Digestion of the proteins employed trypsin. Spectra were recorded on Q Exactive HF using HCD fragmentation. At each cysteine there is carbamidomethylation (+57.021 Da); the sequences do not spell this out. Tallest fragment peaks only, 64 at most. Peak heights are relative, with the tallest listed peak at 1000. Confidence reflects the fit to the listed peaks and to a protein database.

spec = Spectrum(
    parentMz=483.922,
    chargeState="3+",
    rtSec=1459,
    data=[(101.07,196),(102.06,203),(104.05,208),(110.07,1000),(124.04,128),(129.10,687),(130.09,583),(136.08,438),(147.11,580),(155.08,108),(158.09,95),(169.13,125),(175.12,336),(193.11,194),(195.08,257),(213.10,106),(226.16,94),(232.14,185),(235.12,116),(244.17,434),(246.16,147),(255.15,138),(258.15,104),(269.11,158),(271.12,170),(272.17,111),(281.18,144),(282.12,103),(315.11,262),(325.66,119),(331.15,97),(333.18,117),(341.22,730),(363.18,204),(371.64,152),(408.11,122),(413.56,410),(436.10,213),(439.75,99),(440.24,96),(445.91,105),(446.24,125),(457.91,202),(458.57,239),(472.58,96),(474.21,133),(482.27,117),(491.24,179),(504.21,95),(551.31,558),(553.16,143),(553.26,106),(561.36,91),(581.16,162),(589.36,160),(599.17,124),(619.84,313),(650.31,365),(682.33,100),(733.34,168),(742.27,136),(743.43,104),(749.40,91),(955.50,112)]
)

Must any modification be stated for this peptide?
No, none.

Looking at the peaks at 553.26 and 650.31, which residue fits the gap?
Between the peaks lies a gap of 97.05, matching proline (P), for which the residue mass is 97.05.

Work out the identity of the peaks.
y1 at 147.11 | y3 at 333.18 | y5 at 553.26 | y6 at 650.31 | y6++ at 325.66 | y10++ at 551.31 | y11++ at 619.84 | y11+++ at 413.56 | y12+++ at 445.91 | y1-H2O at 129.10 | y1-NH3 at 130.09 | y2-H2O at 258.15 | b2-NH3 at 195.08 | b3-H2O at 331.15 | int PGYGE at 504.21 | immonium E at 102.06 | immonium H at 110.07 | immonium Y at 136.08 | y12+++ 13C at 446.24

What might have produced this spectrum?
NPHVRPVPGYGEK (confident)